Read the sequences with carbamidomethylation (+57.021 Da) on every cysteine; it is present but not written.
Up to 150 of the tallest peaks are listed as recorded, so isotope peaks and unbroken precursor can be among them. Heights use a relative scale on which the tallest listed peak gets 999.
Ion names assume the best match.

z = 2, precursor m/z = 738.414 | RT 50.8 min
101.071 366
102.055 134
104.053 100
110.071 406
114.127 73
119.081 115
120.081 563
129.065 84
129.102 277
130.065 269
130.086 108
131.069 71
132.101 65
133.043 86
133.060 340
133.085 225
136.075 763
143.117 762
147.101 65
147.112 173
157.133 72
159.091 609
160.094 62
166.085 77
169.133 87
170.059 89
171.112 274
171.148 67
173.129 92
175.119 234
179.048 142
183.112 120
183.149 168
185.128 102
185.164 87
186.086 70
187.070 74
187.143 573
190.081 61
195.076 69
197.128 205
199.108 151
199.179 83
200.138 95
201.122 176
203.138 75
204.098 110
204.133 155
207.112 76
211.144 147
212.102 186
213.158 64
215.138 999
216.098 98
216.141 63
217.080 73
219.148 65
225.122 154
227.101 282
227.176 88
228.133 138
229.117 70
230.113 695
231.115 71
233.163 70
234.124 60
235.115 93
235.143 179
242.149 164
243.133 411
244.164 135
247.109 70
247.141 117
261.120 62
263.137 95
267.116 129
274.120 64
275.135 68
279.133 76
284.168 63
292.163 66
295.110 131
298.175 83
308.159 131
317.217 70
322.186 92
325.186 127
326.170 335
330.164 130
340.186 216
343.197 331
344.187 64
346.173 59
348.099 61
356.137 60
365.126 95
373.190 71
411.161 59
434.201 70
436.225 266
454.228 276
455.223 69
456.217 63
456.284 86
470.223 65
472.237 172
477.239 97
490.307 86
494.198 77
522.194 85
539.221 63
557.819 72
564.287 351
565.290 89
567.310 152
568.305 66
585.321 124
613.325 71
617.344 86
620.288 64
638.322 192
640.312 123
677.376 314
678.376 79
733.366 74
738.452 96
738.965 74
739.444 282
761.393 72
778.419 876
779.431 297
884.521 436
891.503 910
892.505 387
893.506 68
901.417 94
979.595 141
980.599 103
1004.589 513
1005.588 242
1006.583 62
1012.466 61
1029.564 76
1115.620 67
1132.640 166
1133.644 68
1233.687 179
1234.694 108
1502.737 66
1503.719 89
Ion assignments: 175.119 -> y1 +R; 322.186 -> y2 +F; 436.225 -> y3 +N; 564.287 -> y4 +Q; 677.376 -> y5 +L; 778.419 -> y6 +T; 891.503 -> y7 +L; 1004.589 -> y8 +L; 1132.640 -> y9 +Q; 1233.687 -> y10 +T; 617.344 -> y10^2; 243.133 -> b2 +EI; 472.237 -> b4 +TQ; 585.321 -> b5 +L; 761.393 -> y6-NH3; 1115.620 -> y9-NH3; 557.819 -> y9-H2O^2; 225.122 -> b2-H2O; 326.170 -> b3-H2O; 454.228 -> b4-H2O; 567.310 -> b5-H2O; 568.305 -> b5-NH3; 102.055 -> a1; 215.138 -> a2; 325.186 -> ITQ-H2O internal; 343.197 -> ITQ internal; 101.071 -> imm. Q; 120.081 -> imm. F; 216.141 -> a2 13C; 565.290 -> y4 13C; 678.376 -> y5 13C; 892.505 -> y7 13C; 893.506 -> y7 13C2; 1005.588 -> y8 13C; 1006.583 -> y8 13C2; 1133.644 -> y9 13C; 1234.694 -> y10 13C
First choice: EITQLLTLQNFR (prob. 99%)
Modifications: none | Elemental formula: C66H110N18O20 | Monoisotopic mass: 1474.8144 Da | Explained intensity: 38% | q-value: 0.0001 | Stretches of unproven order: E1-I2

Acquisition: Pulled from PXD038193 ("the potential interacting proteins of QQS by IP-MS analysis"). The biological material was derived from Arabidopsis thaliana. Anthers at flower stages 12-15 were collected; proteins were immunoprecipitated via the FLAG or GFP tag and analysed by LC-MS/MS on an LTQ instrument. The protease here was trypsin. Peptides were fragmented with HCD and the spectra were recorded on LTQ.